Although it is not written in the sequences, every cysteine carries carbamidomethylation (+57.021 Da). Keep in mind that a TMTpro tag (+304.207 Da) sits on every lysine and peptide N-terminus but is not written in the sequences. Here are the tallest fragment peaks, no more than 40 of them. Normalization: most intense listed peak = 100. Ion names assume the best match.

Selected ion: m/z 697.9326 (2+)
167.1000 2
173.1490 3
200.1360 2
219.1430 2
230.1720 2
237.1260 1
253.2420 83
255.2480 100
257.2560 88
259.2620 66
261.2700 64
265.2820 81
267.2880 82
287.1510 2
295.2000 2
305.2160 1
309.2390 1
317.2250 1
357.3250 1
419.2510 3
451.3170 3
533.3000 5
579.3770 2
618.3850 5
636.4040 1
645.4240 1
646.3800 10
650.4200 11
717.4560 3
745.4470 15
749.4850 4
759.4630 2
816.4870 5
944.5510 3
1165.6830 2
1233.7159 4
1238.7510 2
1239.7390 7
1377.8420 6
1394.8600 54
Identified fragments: 451.32 y1, 579.38 y2, 650.42 y3, 749.49 y4, 419.25 b1, 533.30 b2, 646.38 b3, 745.45 b4, 816.49 b5, 944.55 b6, 618.39 a3, 717.46 a4, 1394.86 precursor, 305.22 tag ion
Leading candidate: NNLVAQK (prob. 0.85)
Modified residues: only the fixed ones | Formula: C49[13C]14H109N13[15N]4O17 | Theoretical neutral mass: 1393.8538 Da | Precursor mass error: -2.3 ppm | Bonds covered: 6 of 6 | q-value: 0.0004

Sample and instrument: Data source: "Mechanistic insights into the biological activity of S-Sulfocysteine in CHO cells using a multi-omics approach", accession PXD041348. Source organism: Cricetulus griseus. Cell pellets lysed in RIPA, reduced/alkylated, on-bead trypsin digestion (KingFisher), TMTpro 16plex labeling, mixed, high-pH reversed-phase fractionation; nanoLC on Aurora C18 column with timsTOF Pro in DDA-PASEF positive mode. Recorded for this sample: run type: fraction series; strain: CHO-K1 GS; material: cells; extract: tryptic peptides, high pH reversed-phase fraction; fraction: fraction 3. Digestion of the proteins employed trypsin. Instrument for these spectra: timsTOF Pro.